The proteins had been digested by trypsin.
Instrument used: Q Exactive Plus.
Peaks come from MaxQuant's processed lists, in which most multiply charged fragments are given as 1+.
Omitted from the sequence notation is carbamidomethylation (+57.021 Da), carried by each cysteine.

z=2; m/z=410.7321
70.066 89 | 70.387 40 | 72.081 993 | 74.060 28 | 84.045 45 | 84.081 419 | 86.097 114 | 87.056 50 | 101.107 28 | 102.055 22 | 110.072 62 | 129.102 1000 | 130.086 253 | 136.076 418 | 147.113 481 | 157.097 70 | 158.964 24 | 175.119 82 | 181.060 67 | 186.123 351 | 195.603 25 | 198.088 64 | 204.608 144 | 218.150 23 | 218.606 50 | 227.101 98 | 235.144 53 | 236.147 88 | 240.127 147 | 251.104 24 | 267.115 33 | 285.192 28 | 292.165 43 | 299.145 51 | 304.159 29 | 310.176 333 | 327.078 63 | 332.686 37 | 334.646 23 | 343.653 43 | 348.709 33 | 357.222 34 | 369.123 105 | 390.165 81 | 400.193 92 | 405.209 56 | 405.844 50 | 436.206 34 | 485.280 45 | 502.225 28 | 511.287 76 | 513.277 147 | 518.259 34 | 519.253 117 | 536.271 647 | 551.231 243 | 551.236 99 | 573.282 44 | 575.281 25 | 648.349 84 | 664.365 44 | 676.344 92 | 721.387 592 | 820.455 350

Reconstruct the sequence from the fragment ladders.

Charge 2+ and m/z 410.7321 put the neutral mass of the precursor at 819.450 Da.

y series, read from the C-terminus, starting from water plus a proton (19.018):
y1 147.113: +128.095 = K
y2 310.176: +163.063 = Y
y4 536.271: +226.095 = a gap consistent with E + P
y5 664.365: +128.094 = K
y6 721.387: +57.022 = G
Step from the last y ion to MH+: 99.07 = V

b series, read from the N-terminus, beginning at a proton (1.007):
b? 157.097: +156.090 = a gap consistent with R, or G + V
b? 285.192: +128.095 = K
b? 511.287: +226.095 = a gap consistent with E + P
Spacing between the final b ion and MH+ minus water: 291.16 = a gap consistent with K + Y

Putting the steps together: VGK<gap 226.095>YK. This is not a full sequence.

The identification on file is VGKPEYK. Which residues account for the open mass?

226.095: PE, 226.095 by calculation
The whole peptide comes to 819.449 Da, against 819.450 measured.

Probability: 0.98
Interpreted peaks:
147.113,y1
310.176,y2
536.271,y4
664.365,y5
332.686,y5²⁺
721.387,y6
157.097,b2
285.192,b3
511.287,b5
130.086,y1-NH3
292.165,y2-H2O
518.259,y4-H2O
129.102,a2
820.455,prec
186.123,internal GK
227.101,internal PE
390.165,internal PEY
70.066,immonium P
72.081,immonium V
84.045,immonium E-H2O
84.081,immonium K-NH3
101.107,immonium K
102.055,immonium E
136.076,immonium Y